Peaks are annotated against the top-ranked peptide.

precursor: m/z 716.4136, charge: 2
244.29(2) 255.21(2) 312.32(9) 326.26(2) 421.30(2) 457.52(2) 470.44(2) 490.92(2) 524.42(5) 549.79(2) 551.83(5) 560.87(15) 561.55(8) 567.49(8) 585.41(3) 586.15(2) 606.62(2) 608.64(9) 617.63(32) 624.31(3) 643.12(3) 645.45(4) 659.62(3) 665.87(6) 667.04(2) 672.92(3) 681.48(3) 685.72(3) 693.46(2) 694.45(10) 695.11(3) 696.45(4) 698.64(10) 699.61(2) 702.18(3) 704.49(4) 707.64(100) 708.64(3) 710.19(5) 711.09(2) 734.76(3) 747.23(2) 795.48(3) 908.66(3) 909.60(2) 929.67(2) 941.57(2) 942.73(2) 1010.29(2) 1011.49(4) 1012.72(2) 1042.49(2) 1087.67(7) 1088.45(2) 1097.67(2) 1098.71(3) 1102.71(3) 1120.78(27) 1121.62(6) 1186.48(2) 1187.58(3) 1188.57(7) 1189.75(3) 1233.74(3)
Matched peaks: 244.29 is y2 +PK, 696.45 is y6, 795.48 is y7 +V, 908.66 is y8 +L, 1120.78 is y10 +PD, 560.87 is y10^2, 1233.74 is y11 +L, 617.63 is y11^2, 312.32 is b3 +TPL, 524.42 is b5 +PD, 1087.67 is b10, 1188.57 is b11 +T, 1102.71 is y10-18, 608.64 is y11-18^2, 707.64 is precursor-18^2, 909.60 is y8 iso1, 1121.62 is y10 iso1, 1189.75 is b11 iso1
Peptide: TPLPDLVTIHTPK
P(correct): 0.50
Alternative assignments: TPLPDIVTIHTPK (0.50)
Leucine and isoleucine cannot be told apart here.

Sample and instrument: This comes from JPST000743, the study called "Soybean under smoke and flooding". Sample details: organism: Glycine max. Protease: trypsin. The mass spectrometer was LTQ Orbitrap. Low-resolution MS/MS; allow 0.5 m/z on fragment masses.